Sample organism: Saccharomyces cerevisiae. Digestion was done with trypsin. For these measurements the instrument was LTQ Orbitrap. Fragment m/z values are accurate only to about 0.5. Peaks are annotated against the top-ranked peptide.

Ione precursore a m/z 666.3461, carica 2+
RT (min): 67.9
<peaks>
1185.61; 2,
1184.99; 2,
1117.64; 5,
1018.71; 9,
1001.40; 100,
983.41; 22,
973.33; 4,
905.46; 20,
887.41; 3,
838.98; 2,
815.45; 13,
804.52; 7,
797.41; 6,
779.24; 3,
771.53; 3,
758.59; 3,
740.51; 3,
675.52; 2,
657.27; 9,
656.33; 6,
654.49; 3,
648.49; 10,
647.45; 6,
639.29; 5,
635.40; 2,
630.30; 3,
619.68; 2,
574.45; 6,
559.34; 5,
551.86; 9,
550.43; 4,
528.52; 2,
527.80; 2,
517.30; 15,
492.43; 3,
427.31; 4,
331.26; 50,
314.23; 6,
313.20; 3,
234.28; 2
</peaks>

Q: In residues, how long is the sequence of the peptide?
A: A total of 12 residues.

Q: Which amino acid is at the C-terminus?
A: K = lysine.

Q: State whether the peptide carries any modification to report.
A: No modifications to list.

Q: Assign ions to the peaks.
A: 234.28 -> y2+ +SK, 331.26 -> y3+ +P, 517.30 -> y4+ +W, 574.45 -> y5+ +G, 804.52 -> y7+ +ET, 905.46 -> y8+ +T, 1018.71 -> y9+ +I, 1117.64 -> y10+ +V, 559.34 -> y10++, 427.31 -> b4+, 815.45 -> b8+, 1001.40 -> b9+ +W, 1185.61 -> b11+ +PS, 313.20 -> y3-H2O+, 887.41 -> y8-H2O+, 639.29 -> b6-H2O+, 740.51 -> b7-H2O+, 797.41 -> b8-H2O+, 983.41 -> b9-H2O+

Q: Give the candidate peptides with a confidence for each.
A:
  DVVITETGWPSK [almost certain]

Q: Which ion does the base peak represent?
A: m/z 1001.40 = b9+; the first 9 residues (DVVITETGW), charge 1+.

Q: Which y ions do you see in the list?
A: y2, y3, y4, y5, y7, y8, y9 and y10.